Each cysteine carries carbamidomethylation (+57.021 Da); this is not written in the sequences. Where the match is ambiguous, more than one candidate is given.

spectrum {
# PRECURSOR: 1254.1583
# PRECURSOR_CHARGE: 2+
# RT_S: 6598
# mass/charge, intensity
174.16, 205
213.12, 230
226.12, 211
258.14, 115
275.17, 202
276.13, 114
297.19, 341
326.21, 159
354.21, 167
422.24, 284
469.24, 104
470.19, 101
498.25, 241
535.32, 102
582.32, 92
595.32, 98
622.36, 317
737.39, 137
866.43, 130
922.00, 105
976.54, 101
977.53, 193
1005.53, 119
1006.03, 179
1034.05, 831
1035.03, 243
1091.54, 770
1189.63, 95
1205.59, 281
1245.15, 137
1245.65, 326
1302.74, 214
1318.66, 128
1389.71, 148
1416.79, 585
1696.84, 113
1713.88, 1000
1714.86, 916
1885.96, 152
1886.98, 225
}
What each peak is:
275.17: y2
422.24: y3
535.32: y4
622.36: y5
737.39: y6
866.43: y7
1091.54: y9
1205.59: y10
1318.66: y11
1389.71: y12
1713.88: y15
1034.05: y19^2
213.12: b2
326.21: b3
498.25: b5
595.32: b6
1005.53: b10
1302.74: b13
1416.79: b14
1885.96: b18
258.14: y2-17
1696.84: y15-17
1035.03: b20-17^2
1245.15: p-18^2
1245.65: p-17^2
226.12: internal-PQ
276.13: internal-FQ
297.19: internal-PAK
354.21: internal-GPAK
470.19: internal-PQED
Ranking:
1. [+42.0106]-AVLDGPAKPNLALNPQEDSLFQK (99%)
PTMs: acetylation on the N-terminus
Formula: C112H179N29O36
Mass error: -1.9 ppm
Cleavages seen: 17 of 22
Stretches of unproven order: A1-V2, A7-K8, P9-N10, P15-Q16, Q22-K23

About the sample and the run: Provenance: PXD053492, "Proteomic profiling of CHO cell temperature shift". Source organism: Cricetulus griseus. Enzyme: trypsin. The peptide ions were fragmented by HCD; the mass spectrometer was Orbitrap Eclipse.